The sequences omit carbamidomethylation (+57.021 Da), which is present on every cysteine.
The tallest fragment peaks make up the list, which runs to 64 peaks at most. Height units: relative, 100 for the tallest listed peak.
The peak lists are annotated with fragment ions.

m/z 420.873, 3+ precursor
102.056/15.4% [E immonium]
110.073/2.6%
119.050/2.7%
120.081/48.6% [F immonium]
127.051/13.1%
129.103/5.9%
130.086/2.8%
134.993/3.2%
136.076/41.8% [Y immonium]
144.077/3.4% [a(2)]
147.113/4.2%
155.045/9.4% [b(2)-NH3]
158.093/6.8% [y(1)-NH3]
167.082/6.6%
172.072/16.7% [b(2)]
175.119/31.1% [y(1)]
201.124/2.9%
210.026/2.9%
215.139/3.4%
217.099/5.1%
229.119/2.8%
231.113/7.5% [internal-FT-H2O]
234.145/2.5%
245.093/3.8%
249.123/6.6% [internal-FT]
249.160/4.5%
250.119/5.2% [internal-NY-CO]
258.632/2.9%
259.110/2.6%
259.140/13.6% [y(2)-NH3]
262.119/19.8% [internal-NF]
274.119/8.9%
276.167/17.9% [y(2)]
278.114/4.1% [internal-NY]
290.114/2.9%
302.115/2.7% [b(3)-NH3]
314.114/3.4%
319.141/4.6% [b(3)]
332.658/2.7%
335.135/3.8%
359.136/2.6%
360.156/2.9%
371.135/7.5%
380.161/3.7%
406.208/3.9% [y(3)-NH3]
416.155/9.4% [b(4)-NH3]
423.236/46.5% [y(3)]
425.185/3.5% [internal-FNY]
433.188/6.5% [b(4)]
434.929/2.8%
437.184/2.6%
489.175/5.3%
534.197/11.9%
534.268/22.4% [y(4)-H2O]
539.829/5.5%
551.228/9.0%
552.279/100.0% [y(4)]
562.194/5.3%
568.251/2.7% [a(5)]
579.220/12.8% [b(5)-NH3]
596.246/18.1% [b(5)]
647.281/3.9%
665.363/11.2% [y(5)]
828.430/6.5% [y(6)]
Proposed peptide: GNFNYIEFTR
Confidence: almost certain, 99%
Not ruled out: n/a
Modified residues: none | Elemental formula: C58H81N15O17 | Monoisotopic mass: 1259.5935 Da | Neutral mass: 1259.597 Da

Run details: In terms of species, the sample is from Homo sapiens. Cleaved with trypsin. Fragmentation type: HCD.